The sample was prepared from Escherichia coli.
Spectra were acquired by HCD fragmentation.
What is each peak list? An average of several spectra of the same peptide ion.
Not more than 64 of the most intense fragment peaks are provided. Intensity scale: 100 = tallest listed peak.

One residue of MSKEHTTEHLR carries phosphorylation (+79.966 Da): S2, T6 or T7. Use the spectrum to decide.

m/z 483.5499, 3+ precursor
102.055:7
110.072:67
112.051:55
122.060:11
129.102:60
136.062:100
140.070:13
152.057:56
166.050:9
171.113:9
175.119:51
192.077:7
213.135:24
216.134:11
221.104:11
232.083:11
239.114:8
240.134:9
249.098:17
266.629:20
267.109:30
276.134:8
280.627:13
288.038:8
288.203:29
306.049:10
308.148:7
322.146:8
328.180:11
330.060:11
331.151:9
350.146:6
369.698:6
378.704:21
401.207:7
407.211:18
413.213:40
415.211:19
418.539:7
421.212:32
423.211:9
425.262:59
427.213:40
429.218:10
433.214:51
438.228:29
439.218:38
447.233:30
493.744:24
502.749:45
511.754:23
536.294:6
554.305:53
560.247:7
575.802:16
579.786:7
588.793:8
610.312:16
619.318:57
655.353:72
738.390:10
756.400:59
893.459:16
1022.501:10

The site is S2, that is, MS[Phospho]KEHTTEHLR. On the basis of y7^2 at 447.233, y8^2 at 511.754 and y6 at 756.400, the site that fits is S2, not T6. S2, not T7, is consistent with y7^2 at 447.233, y5 at 655.353 and y6 at 756.400.

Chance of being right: 99%
Fragment ions: 102.055 Imm-E | 110.072 Imm-H | 175.119 y1 | 213.135 y3^2 | 221.104 int HT-H2O | 239.114 int HT | 249.098 int EH-H2O | 267.109 int EH | 288.203 y2 | 328.180 y5^2 | 369.698 y6-H2O^2 | 378.704 y6^2 | 425.262 y3 | 438.228 y7-H2O^2 | 447.233 y7^2 | 502.749 y8-H2O^2 | 511.754 y8^2 | 536.294 y4-H2O | 554.305 y4 | 575.802 y9^2 | 610.312 y10-H3PO4^2 | 655.353 y5 | 738.390 y6-H2O | 756.400 y6 | 893.459 y7 | 1022.501 y8